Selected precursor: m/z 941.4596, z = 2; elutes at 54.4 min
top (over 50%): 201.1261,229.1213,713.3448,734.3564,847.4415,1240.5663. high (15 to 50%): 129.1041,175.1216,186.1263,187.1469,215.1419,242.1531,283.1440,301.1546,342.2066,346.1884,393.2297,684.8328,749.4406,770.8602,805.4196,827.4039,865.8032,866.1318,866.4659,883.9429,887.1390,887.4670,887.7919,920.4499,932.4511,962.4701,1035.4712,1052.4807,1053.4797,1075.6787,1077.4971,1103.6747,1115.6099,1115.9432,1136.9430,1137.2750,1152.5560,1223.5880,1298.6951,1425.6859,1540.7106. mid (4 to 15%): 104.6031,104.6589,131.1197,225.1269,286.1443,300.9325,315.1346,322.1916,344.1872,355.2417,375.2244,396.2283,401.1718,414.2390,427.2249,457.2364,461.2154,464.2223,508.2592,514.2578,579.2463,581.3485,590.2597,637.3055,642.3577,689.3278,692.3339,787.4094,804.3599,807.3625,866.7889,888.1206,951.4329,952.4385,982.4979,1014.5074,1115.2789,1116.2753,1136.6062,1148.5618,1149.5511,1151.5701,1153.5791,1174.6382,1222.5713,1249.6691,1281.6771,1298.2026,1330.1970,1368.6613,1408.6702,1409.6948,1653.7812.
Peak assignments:
ion	m/z
y1 +R	175.1216
y2 +F	322.1916
y3 +A	393.2297
y4 +D	508.2592
y5 +E	637.3055
y6 +P	734.3564
y7 +L	847.4415
y8 +D	962.4701
y9 +D	1077.4971
y10 +Y	1240.5663
y11 +K	1368.6613
y11 2+	684.8328
y12 +G	1425.6859
y12 2+	713.3448
y13 +D	1540.7106
y13 2+	770.8602
y14 2+ +L	827.4039
y15 2+ +I	883.9429
b2 +DI	229.1213
b3 +L	342.2066
b4 +D	457.2364
b5 +G	514.2578
b6 +K	642.3577
b7 +Y	805.4196
b8 +D	920.4499
b9 +D	1035.4712
b10 +L	1148.5618
b7-H2O	787.4094
a2	201.1261
prec-H2O 2+	932.4511
internal GK	186.1263
internal LDG	286.1443
internal DGK	301.1546
internal LDGK	414.2390
internal DGKY	464.2223
Top hit: DILDGKYDDLPEDAFR, probability 99%
Modifications: none; Elemental formula: C83H124N20O30; Monoisotopic mass: 1880.8792 Da; Precursor mass error: +13.5 ppm; Intensity explained: 52%; Cleavages seen: 15 of 15; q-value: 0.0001
Further peaks fit a co-eluting peptide: TLEEGQAVTFDVEDGNR (2+), giving b2 215.1419, b3 344.1872, y3 346.1884, y4 461.2154, y5 590.2597, y6 689.3278, y7 804.3599, y8 951.4329, y9 1052.4807

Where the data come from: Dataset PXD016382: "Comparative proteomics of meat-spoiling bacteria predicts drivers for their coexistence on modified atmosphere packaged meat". The sample: material: bacterial cells; medium: meat simulation medium; time: exponential growth phase. Digestion of the proteins employed trypsin. These are HCD spectra acquired on Q Exactive HF-X.